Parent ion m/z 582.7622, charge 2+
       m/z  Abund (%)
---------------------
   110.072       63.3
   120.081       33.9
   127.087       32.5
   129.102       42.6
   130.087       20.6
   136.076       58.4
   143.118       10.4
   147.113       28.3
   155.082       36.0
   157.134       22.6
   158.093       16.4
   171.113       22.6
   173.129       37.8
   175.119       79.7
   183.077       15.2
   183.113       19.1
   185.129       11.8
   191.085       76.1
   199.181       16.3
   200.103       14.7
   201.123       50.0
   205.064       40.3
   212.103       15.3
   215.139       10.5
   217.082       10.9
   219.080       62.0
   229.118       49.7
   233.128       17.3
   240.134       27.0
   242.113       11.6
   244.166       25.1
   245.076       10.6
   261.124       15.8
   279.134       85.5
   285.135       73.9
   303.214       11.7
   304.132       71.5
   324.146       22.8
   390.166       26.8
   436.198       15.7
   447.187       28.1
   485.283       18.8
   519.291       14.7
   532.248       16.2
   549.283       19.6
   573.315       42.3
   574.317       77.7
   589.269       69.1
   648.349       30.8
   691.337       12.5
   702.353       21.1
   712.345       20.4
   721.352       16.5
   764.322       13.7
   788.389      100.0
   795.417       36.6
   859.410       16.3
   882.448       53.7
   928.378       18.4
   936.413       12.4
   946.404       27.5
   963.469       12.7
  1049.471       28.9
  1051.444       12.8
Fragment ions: 175.119 [y1 +R], 436.198 [y3 +M(ox)N], 549.283 [y4 +I], 712.345 [y5 +Y], 859.410 [y6 +F], 219.080 [b2 +M(ox)A], 158.093 [y1-NH3], 485.283 [y4-CH4SO], 648.349 [y5-CH4SO], 795.417 [y6-CH4SO], 882.448 [y7-CH4SO], 155.082 [b2-CH4SO], 242.113 [b3-CH4SO], 191.085 [a2], 120.081 [Imm-F], 136.076 [Imm-Y]
Best candidate: M(ox)ASFYIM(ox)NR [0.99]
PTMs: oxidation on M1 and oxidation on M7; Chemical formula: C50H77N13O15S2; Mass error: -0.4 ppm; Observed mass: 1163.510 Da; Residues whose order the peaks leave open: M1-A2, M7-N8

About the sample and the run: The study covers Spodoptera frugiperda and Trichoplusia ni. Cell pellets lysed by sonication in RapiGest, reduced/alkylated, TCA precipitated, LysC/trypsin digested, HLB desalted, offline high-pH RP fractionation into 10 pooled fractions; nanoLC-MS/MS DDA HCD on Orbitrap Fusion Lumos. Conditions of this sample: strain: Sf21; material: cells; extract: tryptic peptides, high pH reversed-phase prefractionated; method: MaxQuant Andromeda peak list, HCD FTMS. Proteins were digested with trypsin. The peak lists were processed by MaxQuant, which moves fragments of known charge to their 1+ m/z.